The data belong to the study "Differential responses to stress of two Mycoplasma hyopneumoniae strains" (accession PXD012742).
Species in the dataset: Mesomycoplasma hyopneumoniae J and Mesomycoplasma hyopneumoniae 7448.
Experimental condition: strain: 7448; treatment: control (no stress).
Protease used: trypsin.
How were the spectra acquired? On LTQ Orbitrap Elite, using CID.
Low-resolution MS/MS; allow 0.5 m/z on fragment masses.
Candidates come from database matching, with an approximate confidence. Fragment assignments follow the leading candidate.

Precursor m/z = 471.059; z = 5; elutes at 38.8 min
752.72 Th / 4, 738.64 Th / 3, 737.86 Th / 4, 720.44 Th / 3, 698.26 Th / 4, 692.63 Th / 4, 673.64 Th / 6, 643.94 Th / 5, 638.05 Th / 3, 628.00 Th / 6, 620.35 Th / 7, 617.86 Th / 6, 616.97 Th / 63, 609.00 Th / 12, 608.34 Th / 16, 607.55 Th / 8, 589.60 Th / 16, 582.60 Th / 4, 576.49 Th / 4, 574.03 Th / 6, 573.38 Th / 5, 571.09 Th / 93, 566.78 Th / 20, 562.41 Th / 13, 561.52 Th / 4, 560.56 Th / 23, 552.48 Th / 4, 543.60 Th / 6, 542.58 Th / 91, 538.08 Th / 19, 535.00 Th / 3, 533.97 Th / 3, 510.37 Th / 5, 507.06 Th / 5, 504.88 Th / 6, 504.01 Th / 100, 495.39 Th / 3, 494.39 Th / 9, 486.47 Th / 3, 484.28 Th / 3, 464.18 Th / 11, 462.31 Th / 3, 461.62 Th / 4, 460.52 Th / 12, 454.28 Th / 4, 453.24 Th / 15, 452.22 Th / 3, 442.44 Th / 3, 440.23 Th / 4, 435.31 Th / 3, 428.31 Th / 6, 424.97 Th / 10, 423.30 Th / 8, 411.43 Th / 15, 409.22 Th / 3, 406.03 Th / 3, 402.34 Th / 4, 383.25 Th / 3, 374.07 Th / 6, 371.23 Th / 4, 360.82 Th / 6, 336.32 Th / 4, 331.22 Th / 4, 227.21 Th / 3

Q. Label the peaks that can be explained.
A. y_3 423.30, y_7++ 424.97, b_4-H2O 453.24, y_8++ 460.52, y_4 494.39, y_4 iso1 495.39, y_9++ 504.01, y_10++ 560.56, y_15+++ or y_5-H2O 589.60, y_5 607.55, b_10++ 616.97, y_6 720.44

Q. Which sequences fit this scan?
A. ANERDYKPEEISAKILAYLK
Assignment confidence: 0.99

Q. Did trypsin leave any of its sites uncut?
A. missed=2; after R4 and K14.